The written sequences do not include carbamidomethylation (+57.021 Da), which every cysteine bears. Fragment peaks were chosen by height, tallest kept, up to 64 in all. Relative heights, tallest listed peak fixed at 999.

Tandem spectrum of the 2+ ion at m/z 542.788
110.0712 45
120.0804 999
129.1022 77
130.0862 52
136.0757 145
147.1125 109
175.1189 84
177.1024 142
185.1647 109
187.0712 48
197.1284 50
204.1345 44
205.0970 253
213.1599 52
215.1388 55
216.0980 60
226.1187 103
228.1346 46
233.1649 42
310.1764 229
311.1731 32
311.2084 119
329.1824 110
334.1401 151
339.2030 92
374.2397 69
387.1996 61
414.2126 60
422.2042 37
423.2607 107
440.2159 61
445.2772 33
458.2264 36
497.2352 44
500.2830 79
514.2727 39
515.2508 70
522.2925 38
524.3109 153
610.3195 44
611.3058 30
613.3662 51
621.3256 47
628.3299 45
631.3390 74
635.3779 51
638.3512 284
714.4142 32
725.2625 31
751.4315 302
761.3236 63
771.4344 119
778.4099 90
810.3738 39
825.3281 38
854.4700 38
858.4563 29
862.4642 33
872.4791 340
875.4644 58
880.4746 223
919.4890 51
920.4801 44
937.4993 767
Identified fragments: 147.11 -> y1 +K, 310.18 -> y2 +Y, 423.26 -> y3 +L, 524.31 -> y4 +T, 638.35 -> y5 +N, 751.43 -> y6 +I, 880.47 -> y7 +E, 937.50 -> y8 +G, 205.10 -> b2 +FG, 334.14 -> b3 +E, 129.10 -> y1-18, 130.09 -> y1-17, 621.33 -> y5-17, 862.46 -> y7-18, 919.49 -> y8-18, 920.48 -> y8-17, 177.10 -> a2, 187.07 -> GE internal, 197.13 -> TL-18 internal, 215.14 -> TL internal, 216.10 -> NT internal, 228.13 -> IN internal, 311.17 -> INT-18 internal, 329.18 -> INT internal, 458.23 -> EINT internal, 120.08 -> imm F, 136.08 -> imm Y
Best hit: FGEINTLYK (99%)
Molecular formula: C51H77N11O15 | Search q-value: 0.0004 | Source protein: Amine oxidase domain-containing protein (g.27989, A0A1B6H337) | Protein positions: 284-292

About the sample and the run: Experimental condition: organism: Cuerna striata; material: spermatostyles (pooled from several males); extract: SDS-PAGE gel slice, in-gel tryptic digest; fraction: gel slice 2. Protein cleavage by trypsin. These spectra were measured on Orbitrap Fusion Lumos.